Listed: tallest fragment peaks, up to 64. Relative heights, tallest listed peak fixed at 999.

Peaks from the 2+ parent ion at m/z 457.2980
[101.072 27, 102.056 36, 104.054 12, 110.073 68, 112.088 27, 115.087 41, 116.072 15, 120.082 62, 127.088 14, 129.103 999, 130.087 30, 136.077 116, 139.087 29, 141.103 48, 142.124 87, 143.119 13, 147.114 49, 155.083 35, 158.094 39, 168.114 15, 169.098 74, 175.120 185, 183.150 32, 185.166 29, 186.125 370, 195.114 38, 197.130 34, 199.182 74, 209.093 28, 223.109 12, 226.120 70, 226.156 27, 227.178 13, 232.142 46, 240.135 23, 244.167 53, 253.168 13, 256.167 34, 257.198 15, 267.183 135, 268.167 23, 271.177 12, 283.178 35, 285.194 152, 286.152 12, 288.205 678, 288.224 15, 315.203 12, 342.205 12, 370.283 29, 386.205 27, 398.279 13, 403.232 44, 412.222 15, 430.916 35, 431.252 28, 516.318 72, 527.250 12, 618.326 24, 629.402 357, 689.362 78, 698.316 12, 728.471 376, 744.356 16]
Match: GKVLIDIR
Match probability: 99%
Modified residues: none
Calculated monoisotopic mass: 912.5757 Da
Error: +6.3 ppm
Share of listed intensity explained: 53%
Organism: Homo sapiens
Residues the ladder does not order: G1-K2
Marked peaks:
[101.072 27 ?, 102.056 36 ?, 104.054 12 ?, 110.073 68 ?, 112.088 27 imm(R-NH3), 115.087 41 ?, 116.072 15 ?, 120.082 62 ?, 127.088 14 ?, 129.103 999 ?, 130.087 30 ?, 136.077 116 ?, 139.087 29 ?, 141.103 48 ?, 142.124 87 ?, 143.119 13 ?, 147.114 49 ?, 155.083 35 ?, 158.094 39 y_1-NH3, 168.114 15 b_2-H2O, 169.098 74 b_2-NH3, 175.120 185 y_1, 183.150 32 ?, 185.166 29 ?, 186.125 370 b_2, 195.114 38 ?, 197.130 34 ?, 199.182 74 int LI-CO, 209.093 28 ?, 223.109 12 ?, 226.120 70 ?, 226.156 27 ?, 227.178 13 int LI, 232.142 46 ?, 240.135 23 ?, 244.167 53 ?, 253.168 13 ?, 256.167 34 ?, 257.198 15 a_3, 267.183 135 b_3-H2O, 268.167 23 b_3-NH3, 271.177 12 y_2-NH3, 283.178 35 ?, 285.194 152 b_3, 286.152 12 ?, 288.205 678 y_2, 288.224 15 ?, 315.203 12 y_5^2, 342.205 12 int LID, 370.283 29 a_4, 386.205 27 y_3-NH3, 398.279 13 b_4, 403.232 44 y_3, 412.222 15 ?, 430.916 35 ?, 431.252 28 ?, 516.318 72 y_4, 527.250 12 ?, 618.326 24 ?, 629.402 357 y_5, 689.362 78 ?, 698.316 12 ?, 728.471 376 y_6, 744.356 16 ?]

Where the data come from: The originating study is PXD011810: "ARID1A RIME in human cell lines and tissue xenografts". The origin of the sample is Homo sapiens. Experimental condition: treatment: BRG1 immunoprecipitation; extract: chromatin-bound proteins (RIME); method: Q Exactive HF, data-dependent MS2, label-free. The peptides come from proteins digested with trypsin. Fragmentation mode: HCD.